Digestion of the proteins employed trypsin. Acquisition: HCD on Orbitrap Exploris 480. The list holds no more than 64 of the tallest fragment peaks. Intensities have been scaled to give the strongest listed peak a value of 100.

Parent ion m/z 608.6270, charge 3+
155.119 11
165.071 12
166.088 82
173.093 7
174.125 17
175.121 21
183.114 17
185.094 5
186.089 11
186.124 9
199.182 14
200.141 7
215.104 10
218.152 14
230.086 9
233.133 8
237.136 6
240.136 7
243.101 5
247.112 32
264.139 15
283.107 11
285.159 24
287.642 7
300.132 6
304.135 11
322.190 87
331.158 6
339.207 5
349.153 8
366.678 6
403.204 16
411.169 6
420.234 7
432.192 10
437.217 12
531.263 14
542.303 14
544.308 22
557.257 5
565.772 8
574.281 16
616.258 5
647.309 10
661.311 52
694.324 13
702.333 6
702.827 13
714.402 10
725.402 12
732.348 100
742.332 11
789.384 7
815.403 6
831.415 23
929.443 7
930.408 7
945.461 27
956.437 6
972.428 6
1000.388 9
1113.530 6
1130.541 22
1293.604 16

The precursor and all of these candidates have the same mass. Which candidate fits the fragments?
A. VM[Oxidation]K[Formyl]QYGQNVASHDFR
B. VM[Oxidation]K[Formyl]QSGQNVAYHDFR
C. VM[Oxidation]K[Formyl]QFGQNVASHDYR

Pick A, VM[Oxidation]K[Formyl]QYGQNVASHDFR.

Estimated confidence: 90%
Assignments:
- y6, 732.348
- y2, 322.190
- y5, 661.311
- b2, 247.112
- y8, 945.461
- internal-K[Formyl]Q, 285.159
- y7, 831.415
- y10, 1130.541
- y1, 175.121
- b2-CH4SO, 183.114
- y11, 1293.604
- b3, 403.204
- y4, 574.281
- b4, 531.263
- y12-NH3²⁺, 702.827
- b5, 694.324
- y3, 437.217
- internal-M[Oxidation]K[Formyl], 304.135
- internal-GQ, 186.089
- y11²⁺, 647.309
- internal-M[Oxidation]K[Formyl]Q, 432.192
- internal-QYG, 349.153
- y10²⁺, 565.772
- y4²⁺, 287.642
- y13²⁺, 789.384
- y12-H2O²⁺, 702.333
- y6²⁺, 366.678
- y5²⁺, 331.158
- internal-GQN, 300.132
- y4-NH3, 557.257
- b3-CH4SO, 339.207